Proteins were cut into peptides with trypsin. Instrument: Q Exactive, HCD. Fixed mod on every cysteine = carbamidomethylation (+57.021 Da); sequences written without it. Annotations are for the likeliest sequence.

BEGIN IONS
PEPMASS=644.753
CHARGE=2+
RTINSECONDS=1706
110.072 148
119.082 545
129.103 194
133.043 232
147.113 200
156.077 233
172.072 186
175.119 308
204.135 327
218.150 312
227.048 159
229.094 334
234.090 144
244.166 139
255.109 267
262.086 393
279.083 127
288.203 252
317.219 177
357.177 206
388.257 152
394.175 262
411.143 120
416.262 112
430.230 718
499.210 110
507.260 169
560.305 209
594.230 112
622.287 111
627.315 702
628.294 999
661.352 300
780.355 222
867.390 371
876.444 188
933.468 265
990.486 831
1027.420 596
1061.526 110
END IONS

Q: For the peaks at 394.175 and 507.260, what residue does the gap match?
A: It works out to 113.085, which fits leucine or isoleucine (L/I) (residue mass 113.084).

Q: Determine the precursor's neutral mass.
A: From (m/z − 1.00728) × 2 we get 1287.491 Da.

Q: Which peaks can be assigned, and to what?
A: {"y1": 147.113, "y3": 394.175, "y4": 507.260, "y5": 622.287, "y7": 780.355, "y8": 867.390, "y9": 1027.420, "y10²⁺": 594.230, "b2": 262.086, "y1-H2O": 129.103, "a2": 234.090, "immonium C(cam)": 133.043}

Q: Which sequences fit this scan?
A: TCCSSADICSK
Probability correct: 0.99
Looks chimeric with: GNGAGGSQTGDALGK, 2+, precursor 645.31. Ions: b2 172.072, y2 204.135, b3 229.094, y3 317.219, y4 388.257, y6 560.305, y7 661.352, y9 876.444, y10 933.468, y11 990.486, y12 1061.526